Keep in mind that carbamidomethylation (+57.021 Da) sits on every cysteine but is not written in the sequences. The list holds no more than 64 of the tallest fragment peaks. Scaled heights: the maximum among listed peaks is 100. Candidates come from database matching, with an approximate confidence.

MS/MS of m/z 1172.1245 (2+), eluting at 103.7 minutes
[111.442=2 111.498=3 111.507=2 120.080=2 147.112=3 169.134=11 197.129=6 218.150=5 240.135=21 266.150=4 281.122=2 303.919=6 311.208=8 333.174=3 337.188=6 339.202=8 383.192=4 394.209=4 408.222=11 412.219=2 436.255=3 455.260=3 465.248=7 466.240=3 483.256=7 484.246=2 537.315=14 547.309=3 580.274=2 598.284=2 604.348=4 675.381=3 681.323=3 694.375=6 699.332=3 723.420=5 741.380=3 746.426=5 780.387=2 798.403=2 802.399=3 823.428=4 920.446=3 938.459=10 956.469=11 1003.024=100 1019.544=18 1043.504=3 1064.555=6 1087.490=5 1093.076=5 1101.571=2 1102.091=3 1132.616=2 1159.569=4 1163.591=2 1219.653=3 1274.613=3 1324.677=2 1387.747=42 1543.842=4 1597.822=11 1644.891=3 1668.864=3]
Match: AAPVPPAAAPLLDFSSDSVPPAPR, probability 90%
Mods: none
Precursor error: +3.2 ppm
Matched intensity: 52%
Backbone bonds with an ion: 10 of 23
Protein match: Reticulon-4 (Rtn4, Q99P72)
Residues: 66-89
Measured neutral mass: 2342.234 Da
Stretches of unproven order: A1-P3, P6-A7, P10-L12, F14-D17, S18-V19, P20-R24
Peak identities:
| m/z | ion |
|---|---|
| 120.080 | imm. F |
| 169.134 | int PV-CO |
| 197.129 | int PV |
| 240.135 | b3 |
| 266.150 | int PPA |
| 311.208 | a4 |
| 337.188 | int PPAA |
| 339.202 | b4 |
| 408.222 | int PPAAA |
| 436.255 | b5 |
| 537.315 | y5 |
| 604.348 | b7 |
| 675.381 | b8 |
| 723.420 | y7 |
| 746.426 | b9 |
| 1003.024 | y20++ |
| 1159.569 | y11 |
| 1163.591 | parent-NH3++ |
| 1274.613 | y12 |
| 1597.822 | y15 |
| 1668.864 | y16 |
Another precursor seems to contribute: ASGPGLNTTGVPASLPVEFTIDAK, 2+, precursor 1171.62. Ions: y1 147.112, y2 218.150, y3 333.174, b6 483.256, y5 547.309, y6 694.375, y9 1019.544, y11 1219.653, y13 1387.747, y15 1543.842, y16 1644.891

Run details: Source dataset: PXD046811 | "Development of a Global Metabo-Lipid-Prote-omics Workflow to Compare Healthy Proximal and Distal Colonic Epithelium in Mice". Origin (species): Mus musculus. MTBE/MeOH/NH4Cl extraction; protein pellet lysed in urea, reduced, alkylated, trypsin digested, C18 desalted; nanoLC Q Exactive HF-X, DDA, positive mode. Sample details: genotype: wild type; health: healthy. Protease: trypsin. Instrument used: Q Exactive HF-X. Fragmentation used: HCD.